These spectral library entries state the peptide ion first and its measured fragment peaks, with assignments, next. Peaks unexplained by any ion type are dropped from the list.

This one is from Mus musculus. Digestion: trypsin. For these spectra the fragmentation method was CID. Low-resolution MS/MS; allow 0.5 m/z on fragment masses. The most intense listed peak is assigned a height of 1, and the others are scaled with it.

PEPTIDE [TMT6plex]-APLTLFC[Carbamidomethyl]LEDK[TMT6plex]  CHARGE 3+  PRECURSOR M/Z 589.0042
301.05 : 0.049 <b1>
367.36 : 0.102 <y4(2+)>
376.27 : 0.329 <y1>
377.20 : 0.037 <y1+i>
436.68 : 0.175 <b6(2+)>
447.23 : 0.109 <y5(2+)>
473.17 : 0.125 <y2-H2O>
474.22 : 0.035 <y2-H2O+i>
491.19 : 0.457 <y2>
492.18 : 0.068 <y2+i>
511.22 : 0.061 <b3>
516.79 : 0.437 <b7(2+)>
520.75 : 0.092 <y6(2+)>
573.52 : 1.000 <b8(2+)>
577.05 : 0.063 <y7(2+)>
582.92 : 0.237 <parent-H2O(3+)>
602.21 : 0.140 <y3-H2O>
620.13 : 0.406 <y3>
621.18 : 0.100 <y3+i>
637.85 : 0.890 <b9(2+)>
695.45 : 0.217 <b10(2+)>
725.27 : 0.149 <b5>
733.35 : 0.177 <y4>
872.35 : 0.164 <b6>
873.36 : 0.036 <b6+i>
1032.35 : 0.114 <b7>
Probability correct: 99%

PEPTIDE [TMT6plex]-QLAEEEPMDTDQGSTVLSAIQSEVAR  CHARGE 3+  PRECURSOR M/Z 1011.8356
474.26 : 0.103 <y4>
542.32 : 0.063 <b3>
561.34 : 0.288 <y5>
562.25 : 0.076 <y5+i>
689.28 : 0.378 <y6>
690.32 : 0.122 <y6+i>
800.25 : 0.062 <b5>
802.33 : 0.357 <y7>
837.80 : 0.267 <b13(2+)>
873.23 : 0.237 <y8>
881.42 : 0.110 <y17(2+)>
922.61 : 0.159 <b15-H2O(2+)>
929.34 : 0.408 <b6>
930.36 : 0.224 <b6+i>
960.42 : 0.456 <y9>
961.42 : 0.234 <y9+i>
972.03 : 1.000 <b16-H2O(2+)>
995.36 : 0.520 <y19-H2O(2+)>
1037.71 : 0.271 <b17(2+)>
1073.48 : 0.329 <y10>
1107.68 : 0.193 <b19-H2O(2+)>
1108.54 : 0.353 <y21-H2O(2+)>
1117.56 : 0.073 <y21(2+)>
1272.68 : 0.062 <b9>
1395.08 : 0.159 <b24(2+)>
Probability correct: 99%

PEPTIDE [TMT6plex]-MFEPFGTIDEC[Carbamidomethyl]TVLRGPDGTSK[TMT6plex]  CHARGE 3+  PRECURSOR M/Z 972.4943
376.42 : 0.110 <y1>
463.25 : 0.131 <y2>
508.30 : 0.201 <b2>
621.34 : 1.000 <y4>
622.32 : 0.136 <y4+i>
637.27 : 0.473 <b3>
760.45 : 0.259 <y12(2+) or y19(3+)>
825.21 : 0.715 <y13(2+)>
890.36 : 0.207 <y7>
920.37 : 0.139 <b6-H2O>
1013.68 : 0.166 <b15(2+)>
1091.48 : 0.148 <y18(2+)>
1139.01 : 0.127 <b18-H2O(2+)>
1139.92 : 0.705 <y19(2+)>
1142.55 : 0.279 <y9-NH3>
1148.43 : 0.920 <b18(2+)>
1267.53 : 0.209 <b9>
Probability correct: 99%